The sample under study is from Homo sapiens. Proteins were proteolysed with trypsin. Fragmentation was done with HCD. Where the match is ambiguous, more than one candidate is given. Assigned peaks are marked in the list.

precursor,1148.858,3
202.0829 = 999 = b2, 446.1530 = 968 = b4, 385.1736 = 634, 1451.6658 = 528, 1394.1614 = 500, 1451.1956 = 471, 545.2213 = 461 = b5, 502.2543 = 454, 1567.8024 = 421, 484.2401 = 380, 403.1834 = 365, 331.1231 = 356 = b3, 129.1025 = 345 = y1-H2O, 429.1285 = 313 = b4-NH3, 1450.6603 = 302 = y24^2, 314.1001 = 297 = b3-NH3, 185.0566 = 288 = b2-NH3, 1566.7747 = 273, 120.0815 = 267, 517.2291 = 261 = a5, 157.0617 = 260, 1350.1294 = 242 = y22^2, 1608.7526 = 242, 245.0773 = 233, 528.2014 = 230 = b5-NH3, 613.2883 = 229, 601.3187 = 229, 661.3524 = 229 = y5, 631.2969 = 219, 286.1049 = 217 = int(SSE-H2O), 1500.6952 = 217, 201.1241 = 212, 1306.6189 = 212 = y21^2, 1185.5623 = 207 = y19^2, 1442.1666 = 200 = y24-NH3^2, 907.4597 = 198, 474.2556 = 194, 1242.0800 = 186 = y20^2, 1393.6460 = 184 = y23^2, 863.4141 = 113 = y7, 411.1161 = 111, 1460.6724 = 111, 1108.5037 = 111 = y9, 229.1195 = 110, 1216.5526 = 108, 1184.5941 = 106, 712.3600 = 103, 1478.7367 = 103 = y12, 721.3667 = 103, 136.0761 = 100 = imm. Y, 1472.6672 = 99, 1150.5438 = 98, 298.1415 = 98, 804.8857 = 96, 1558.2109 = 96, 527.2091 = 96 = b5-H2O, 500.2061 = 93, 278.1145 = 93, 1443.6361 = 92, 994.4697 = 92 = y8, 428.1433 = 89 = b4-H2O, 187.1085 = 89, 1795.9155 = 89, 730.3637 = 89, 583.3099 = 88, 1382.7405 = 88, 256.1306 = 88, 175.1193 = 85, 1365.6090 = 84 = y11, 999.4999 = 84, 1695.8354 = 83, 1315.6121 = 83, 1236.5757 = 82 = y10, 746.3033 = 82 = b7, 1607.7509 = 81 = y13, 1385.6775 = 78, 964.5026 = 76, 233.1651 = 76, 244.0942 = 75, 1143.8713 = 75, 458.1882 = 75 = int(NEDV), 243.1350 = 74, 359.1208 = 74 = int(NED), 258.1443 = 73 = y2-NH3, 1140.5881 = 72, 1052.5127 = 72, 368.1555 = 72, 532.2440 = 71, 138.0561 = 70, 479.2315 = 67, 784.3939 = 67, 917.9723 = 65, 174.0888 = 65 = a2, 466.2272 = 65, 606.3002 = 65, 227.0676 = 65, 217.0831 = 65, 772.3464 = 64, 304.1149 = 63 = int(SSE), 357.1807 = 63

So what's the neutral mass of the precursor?
The m/z less the proton mass (1.00728), all multiplied by 3, is 3443.552 Da.

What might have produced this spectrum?
SNEDVNSSELDEEYLIELEKNMSDEEKQK (confidence 0.99)